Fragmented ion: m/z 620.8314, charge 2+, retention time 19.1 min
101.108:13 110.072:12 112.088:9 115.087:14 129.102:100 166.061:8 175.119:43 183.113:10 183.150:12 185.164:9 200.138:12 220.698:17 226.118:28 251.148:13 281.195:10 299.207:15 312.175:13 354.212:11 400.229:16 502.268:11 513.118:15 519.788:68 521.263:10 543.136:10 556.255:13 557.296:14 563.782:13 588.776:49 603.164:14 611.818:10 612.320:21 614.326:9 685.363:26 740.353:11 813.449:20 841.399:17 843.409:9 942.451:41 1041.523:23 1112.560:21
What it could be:
1. KAVTTNQWHR 99%
Theoretical neutral mass: 1239.6473 Da
Precursor error: +0.8 ppm
Matched intensity: 37%
Cleavages seen: 7 of 9
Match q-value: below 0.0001
Precursor neutral mass: 1239.648 Da
Residues whose order the peaks leave open: N6-W8
Peak assignments:
175.12	y1
312.18	y2
740.35	y5
841.40	y6
942.45	y7
1041.52	y8
521.26	y8(2+)
1112.56	y9
200.14	b2
299.21	b3
183.11	b2-NH3
281.20	b3-H2O
101.11	a1
611.82	parent-H2O(2+)
612.32	parent-NH3(2+)
110.07	imm H
112.09	imm R-NH3

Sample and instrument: In terms of species, the sample is from Homo sapiens. Experimental condition: strain: HEK293; material: cell lysate; extract: GFP-Trap affinity pull-down. The digesting enzyme was trypsin. Acquired on Q Exactive HF-X with HCD.